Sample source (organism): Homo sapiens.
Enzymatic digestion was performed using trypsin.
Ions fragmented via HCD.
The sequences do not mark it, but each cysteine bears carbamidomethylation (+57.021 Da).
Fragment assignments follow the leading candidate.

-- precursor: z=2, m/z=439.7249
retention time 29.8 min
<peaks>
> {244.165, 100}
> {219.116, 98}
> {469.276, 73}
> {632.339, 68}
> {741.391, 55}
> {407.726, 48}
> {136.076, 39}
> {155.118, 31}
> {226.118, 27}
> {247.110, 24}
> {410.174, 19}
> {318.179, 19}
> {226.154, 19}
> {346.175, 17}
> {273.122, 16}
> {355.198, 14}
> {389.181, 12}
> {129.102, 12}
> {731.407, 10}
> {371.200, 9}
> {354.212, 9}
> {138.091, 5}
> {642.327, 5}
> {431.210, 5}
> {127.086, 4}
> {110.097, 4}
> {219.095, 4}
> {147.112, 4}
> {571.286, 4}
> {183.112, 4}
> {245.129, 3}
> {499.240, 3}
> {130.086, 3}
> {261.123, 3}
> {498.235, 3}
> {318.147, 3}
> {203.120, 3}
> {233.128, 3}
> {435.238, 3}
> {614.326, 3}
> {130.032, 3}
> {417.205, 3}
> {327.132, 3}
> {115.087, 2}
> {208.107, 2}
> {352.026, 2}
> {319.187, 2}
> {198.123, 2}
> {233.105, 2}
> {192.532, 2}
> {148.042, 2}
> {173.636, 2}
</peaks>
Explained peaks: y1-H2O = 129.102, y1-NH3 = 130.086, imm Y = 136.076, y1 = 147.112, b2-CH4SO = 183.112, int PQ-CO = 198.123, a2 = 219.116, int PQ = 226.118, y2-H2O = 226.154, int YP-CO = 233.128, y2 = 244.165, b2 = 247.110, int YP = 261.123, b3-CH4SO = 346.175, y3-H2O = 354.212, y3-NH3 = 355.198, int YPQ = 389.181, prec-CH4SO^2 = 407.726, b3 = 410.174, prec-NH3^2 = 431.210, y4 = 469.276, b5-CH4SO = 571.286, y5 = 632.339, y6 = 731.407
Best hit: M[Oxidation]VYPQPK
Probability correct: 99%
Mods: oxidation on M1 | Elemental formula: C40H63N9O11S | Backbone bonds with an ion: 5 of 6 | Source protein: Histo-blood group ABO system transferase (ABO, P16442) | Protein positions: 69-75 | Neutral mass: 877.435 Da | Stretches of unproven order: P4-Q5